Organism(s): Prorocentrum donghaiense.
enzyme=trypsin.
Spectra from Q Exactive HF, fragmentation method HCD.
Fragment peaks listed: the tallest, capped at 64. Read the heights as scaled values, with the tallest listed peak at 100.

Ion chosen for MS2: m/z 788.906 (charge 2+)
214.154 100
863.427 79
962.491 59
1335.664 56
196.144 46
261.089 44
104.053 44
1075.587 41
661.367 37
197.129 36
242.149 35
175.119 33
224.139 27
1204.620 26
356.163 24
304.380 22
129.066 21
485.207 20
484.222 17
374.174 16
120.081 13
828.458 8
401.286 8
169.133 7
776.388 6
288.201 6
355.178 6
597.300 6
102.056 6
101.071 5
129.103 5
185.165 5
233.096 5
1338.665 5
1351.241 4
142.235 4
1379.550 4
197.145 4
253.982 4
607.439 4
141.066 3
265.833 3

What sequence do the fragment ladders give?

From precursor m/z 788.906 and charge 2+, the neutral mass comes to 1575.797 Da.

y series | from C-terminus | start H2O + H+ (19.018):
y1 175.119: +156.101 = R
y2 288.201: +113.082 = L/I
y3 401.286: +113.085 = L/I
y5 661.367: +260.081 = a mass that would fit E + M
y6 776.388: +115.021 = D
y7 863.427: +87.039 = S
y8 962.491: +99.064 = V
y9 1075.587: +113.096 = L/I
y10 1204.620: +129.033 = E
y11 1335.664: +131.044 = M
What remains between the final y ion and the whole peptide (MH+)? 241.14 = a mass that would fit L/I + Q

The steps fix [241.14 Da]MELVSD[260.081 Da]LLR, where a mass stands for residues that they leave open. Read L as L or I.

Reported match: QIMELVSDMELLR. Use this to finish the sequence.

241.14 Da is QI, whose residues add up to 241.143.
260.081 Da is ME, whose residues add up to 260.083.
Its calculated mass is 1575.800 Da, and the precursor gives 1575.797.

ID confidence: secure, 99%
Matched peaks: a2 (214.154); y7 (863.427); y8 (962.491); y11 (1335.664); ME internal (261.089); imm. M (104.053); y9 (1075.587); y5 (661.367); b2 (242.149); y1 (175.119); b2-H2O (224.139); y10 (1204.620); b3-NH3 (356.163); b4-NH3 (485.207); b4-H2O (484.222); IME internal (374.174); y3 (401.286); y6 (776.388); y2 (288.201); b3-H2O (355.178); b5-H2O (597.300); imm. E (102.056); a1 (101.071); ME-CO internal (233.096)